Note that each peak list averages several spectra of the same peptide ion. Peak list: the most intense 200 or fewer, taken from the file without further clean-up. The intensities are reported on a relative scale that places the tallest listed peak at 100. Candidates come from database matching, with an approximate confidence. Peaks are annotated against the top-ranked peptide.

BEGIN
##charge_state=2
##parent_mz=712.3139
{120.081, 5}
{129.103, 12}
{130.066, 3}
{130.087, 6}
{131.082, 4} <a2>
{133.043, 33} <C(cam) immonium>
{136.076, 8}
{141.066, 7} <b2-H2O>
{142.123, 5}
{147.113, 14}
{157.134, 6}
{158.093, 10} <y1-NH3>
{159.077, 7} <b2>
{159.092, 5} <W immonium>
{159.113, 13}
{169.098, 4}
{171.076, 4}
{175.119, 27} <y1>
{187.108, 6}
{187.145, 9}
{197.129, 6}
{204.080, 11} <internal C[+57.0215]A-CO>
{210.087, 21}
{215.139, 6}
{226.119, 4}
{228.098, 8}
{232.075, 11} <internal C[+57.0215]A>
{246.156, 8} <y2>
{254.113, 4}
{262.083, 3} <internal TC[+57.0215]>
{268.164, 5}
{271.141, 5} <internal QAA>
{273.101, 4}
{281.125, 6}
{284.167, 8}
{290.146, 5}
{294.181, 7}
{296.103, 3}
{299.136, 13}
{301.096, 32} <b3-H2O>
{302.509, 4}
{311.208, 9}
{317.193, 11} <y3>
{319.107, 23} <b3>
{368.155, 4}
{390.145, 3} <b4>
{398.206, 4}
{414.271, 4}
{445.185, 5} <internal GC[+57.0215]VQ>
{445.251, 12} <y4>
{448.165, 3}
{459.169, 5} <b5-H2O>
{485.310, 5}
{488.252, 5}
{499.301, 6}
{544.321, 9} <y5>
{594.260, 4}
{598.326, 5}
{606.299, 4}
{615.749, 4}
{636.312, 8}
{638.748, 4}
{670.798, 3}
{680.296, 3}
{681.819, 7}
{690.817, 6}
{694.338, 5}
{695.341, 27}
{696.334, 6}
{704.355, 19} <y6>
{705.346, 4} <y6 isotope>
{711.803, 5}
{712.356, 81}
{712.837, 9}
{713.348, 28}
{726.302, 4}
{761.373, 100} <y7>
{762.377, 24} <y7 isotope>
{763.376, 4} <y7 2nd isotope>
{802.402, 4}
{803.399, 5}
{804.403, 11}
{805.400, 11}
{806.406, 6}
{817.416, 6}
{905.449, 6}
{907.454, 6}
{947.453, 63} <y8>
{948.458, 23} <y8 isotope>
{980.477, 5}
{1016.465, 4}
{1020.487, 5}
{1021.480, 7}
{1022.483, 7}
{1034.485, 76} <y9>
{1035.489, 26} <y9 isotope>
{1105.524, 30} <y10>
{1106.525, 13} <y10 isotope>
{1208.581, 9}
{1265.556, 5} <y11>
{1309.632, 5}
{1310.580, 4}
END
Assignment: GTC[+57.0215]ASWGC[+57.0215]VQAAR
P(correct): 99%
Could also be: nothing close
Elemental formula: C57H90N20O19S2; Calculated mass: 1422.6133 Da; Share of listed intensity explained: 53%; Backbone bonds with an ion: 11 of 12; From protein: Hydrogenase-1 small chain (hyaA, P69739); Location: 158-170; Species: Escherichia coli

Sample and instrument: Source organism: Escherichia coli. How were the ions fragmented? By HCD.